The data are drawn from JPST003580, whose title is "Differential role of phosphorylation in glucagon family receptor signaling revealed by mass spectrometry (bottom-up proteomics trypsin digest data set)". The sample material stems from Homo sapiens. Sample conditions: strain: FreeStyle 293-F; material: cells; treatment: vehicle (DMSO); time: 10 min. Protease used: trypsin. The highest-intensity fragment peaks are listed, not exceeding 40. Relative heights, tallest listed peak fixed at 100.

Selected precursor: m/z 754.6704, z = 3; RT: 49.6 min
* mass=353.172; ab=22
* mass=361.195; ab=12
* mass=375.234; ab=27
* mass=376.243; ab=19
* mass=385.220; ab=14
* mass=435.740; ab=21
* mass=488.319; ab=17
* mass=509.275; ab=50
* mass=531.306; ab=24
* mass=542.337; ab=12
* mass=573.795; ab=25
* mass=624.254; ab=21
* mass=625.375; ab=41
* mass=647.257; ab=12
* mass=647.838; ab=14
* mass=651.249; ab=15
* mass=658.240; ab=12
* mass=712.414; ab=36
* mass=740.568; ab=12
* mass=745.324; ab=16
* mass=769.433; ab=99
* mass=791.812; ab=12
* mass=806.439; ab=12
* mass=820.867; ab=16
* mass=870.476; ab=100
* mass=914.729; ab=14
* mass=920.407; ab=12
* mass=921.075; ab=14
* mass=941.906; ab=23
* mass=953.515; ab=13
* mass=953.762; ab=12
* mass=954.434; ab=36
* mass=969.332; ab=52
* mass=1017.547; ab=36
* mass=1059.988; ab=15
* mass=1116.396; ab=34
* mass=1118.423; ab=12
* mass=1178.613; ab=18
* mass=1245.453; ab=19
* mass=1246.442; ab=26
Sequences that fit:
1. [+57.0215]-HWDQDDDFEFTGSHLTVR, probability 50%
2. H[+57.0215]WDQDDDFEFTGSHLTVR, probability 15%
These differ only in where the modification sits.
Observed mass: 2260.989 Da
Peaks accounted for under the best match: 870.476 (y8+); 769.433 (y7+); 969.332 (b7+); 509.275 (y9++); 625.375 (y5+); 712.414 (y6+); 1017.547 (y9+); 1116.396 (b8+); 375.234 (y3+); 573.795 (y10++); 353.172 (a2+); 435.740 (y8++); 624.254 (b4+); 1245.453 (b9+); 488.319 (y4+); 385.220 (y7++)